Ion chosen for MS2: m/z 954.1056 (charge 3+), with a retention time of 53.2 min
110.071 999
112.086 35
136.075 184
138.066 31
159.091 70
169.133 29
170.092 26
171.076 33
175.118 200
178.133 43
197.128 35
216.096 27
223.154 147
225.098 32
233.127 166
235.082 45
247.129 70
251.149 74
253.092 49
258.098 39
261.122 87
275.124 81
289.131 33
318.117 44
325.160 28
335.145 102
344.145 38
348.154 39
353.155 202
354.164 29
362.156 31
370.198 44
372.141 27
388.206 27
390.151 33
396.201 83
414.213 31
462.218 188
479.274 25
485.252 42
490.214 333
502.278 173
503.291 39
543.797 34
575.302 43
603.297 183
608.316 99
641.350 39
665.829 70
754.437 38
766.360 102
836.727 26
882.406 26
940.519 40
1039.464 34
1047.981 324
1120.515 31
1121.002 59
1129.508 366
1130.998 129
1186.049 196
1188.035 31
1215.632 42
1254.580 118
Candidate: [+57.0215]-ASHHIYPYSSSQDDEEWLRPVMR
Posterior probability: 0.70
Annotated peaks: 110.07 is H immonium | 112.09 is R-NH3 immonium | 136.08 is Y immonium | 159.09 is W immonium | 169.13 is int(PV-CO) | 175.12 is y1 | 197.13 is int(PV) | 216.10 is b2 | 223.15 is int(HI-CO) | 225.10 is int(SH) | 233.13 is int(YP-CO) | 247.13 is int(HH-CO) | 251.15 is int(HI) | 261.12 is int(YP) | 275.12 is int(HH) | 289.13 is y2-NH3 | 325.16 is a3 | 335.15 is b3-H2O | 344.15 is int(SHH-H2O) | 348.15 is int(PYS) | 353.16 is b3 | 362.16 is int(SHH) | 388.21 is int(HHI) | 414.21 is int(HIY) | 462.22 is a4 | 479.27 is y7 2+ | 485.25 is y4-NH3 | 490.21 is b4 | 502.28 is y4 | 543.80 is y8 2+ | 575.30 is a5 | 603.30 is b5 | 608.32 is y9 2+ | 641.35 is y5-NH3 | 665.83 is y10 2+ | 754.44 is y6-NH3 | 766.36 is b6 | 836.73 is y20 3+ | 882.41 is y21 3+ | 940.52 is y7-NH3 | 1039.46 is y17-NH3 2+ | 1047.98 is y17 2+ | 1121.00 is y18-NH3 2+ | 1129.51 is y18 2+ | 1186.05 is y19 2+ | 1215.63 is y9 | 1254.58 is y20 2+

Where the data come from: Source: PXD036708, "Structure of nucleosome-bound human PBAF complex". The sample was obtained from Homo sapiens. The proteins were cleaved with trypsin. MS instrument: Q Exactive | fragmentation: HCD.